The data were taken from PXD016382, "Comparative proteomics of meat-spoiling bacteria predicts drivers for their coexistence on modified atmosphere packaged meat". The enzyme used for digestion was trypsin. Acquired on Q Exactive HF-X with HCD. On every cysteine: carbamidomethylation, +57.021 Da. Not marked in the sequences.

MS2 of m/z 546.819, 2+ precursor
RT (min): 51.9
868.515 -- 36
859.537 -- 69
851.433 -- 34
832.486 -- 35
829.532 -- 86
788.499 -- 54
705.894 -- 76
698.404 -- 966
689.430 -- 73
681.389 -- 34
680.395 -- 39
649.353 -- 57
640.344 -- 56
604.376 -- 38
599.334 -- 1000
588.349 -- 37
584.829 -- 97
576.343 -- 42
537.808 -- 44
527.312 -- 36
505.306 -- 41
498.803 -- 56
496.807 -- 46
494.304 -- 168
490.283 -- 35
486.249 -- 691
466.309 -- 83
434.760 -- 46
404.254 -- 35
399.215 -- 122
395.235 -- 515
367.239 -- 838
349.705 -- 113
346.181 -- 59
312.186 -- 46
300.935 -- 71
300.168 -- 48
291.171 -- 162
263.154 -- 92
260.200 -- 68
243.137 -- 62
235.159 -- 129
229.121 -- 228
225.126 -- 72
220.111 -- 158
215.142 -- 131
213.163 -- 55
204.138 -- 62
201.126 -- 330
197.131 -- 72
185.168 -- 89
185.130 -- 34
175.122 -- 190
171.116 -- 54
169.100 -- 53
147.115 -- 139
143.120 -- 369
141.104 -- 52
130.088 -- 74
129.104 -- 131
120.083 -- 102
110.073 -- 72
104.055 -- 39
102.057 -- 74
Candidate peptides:
* (-17.03)-QLGIVLSSHR | very high, 99%
Modified residues: cyclisation to pyroglutamate on the N-terminus
Elemental formula: C48H81N15O14
Explained intensity: 67%
Bonds covered: 7 of 9
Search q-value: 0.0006
Protein: ABC transporter ATP-binding protein (BTBSAS_40018, A0A1D2K9G5)
Protein positions: 176-185
Species: Brochothrix thermosphacta
Stretches of unproven order: Q1-L2, G3-I4
Fragment matches: 175.122 (y1); 312.186 (y2); 399.215 (y3); 486.249 (y4); 599.334 (y5); 300.168 (y5(2+)); 698.404 (y6); 349.705 (y6(2+)); 868.515 (y8); 434.760 (y8(2+)); 225.126 (b2); 395.235 (b4); 494.304 (b5); 680.395 (y6-18); 197.131 (a2); 367.239 (a4); 466.309 (a5); 537.808 (precursor-18(2+)); 143.120 (internal LG-28); 171.116 (internal LG); 185.168 (internal IV-28); 201.126 (internal LS); 213.163 (internal IV); 110.073 (imm H)